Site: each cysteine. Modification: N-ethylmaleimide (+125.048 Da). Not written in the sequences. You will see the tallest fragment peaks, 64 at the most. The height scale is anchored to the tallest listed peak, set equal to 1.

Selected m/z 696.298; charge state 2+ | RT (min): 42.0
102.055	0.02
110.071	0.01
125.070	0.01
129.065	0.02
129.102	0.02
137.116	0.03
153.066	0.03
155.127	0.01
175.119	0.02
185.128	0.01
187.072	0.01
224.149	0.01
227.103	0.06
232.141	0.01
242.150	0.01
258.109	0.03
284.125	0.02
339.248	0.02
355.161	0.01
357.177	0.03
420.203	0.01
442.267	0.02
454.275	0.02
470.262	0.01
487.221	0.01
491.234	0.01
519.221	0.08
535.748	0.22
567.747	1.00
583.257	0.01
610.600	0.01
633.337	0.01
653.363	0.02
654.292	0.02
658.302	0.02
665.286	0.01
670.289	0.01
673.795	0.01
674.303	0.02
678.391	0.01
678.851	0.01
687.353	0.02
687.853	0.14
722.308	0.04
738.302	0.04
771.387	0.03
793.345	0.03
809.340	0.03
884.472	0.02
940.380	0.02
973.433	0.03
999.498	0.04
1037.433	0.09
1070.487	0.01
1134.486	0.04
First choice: AGEPPM(ox)AGGGMGMGR
ID confidence: 75%
Runners-up: AGEPPMAGGGM(ox)GMGR [20%]
Species: Drosophila melanogaster
Peaks accounted for (first sequence): 102.055 is E immonium; 129.065 is b2; 175.119 is y1; 187.072 is int. GE; 227.103 is int. EP; 232.141 is y2; 258.109 is b3; 284.125 is int. GEP; 355.161 is b4; 420.203 is y4; 487.221 is y11-CH4SO(2+); 519.221 is y11(2+); 535.748 is y12-CH4SO(2+); 567.747 is y12(2+); 665.286 is y7; 670.289 is b7; 722.308 is y8; 793.345 is y9; 940.380 is y10; 973.433 is y11-CH4SO; 1037.433 is y11; 1070.487 is y12-CH4SO; 1134.486 is y12

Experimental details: The sample material stems from Drosophila melanogaster. Proteolytic enzyme: trypsin. Mass spectrometer Q Exactive Plus, fragmentation HCD.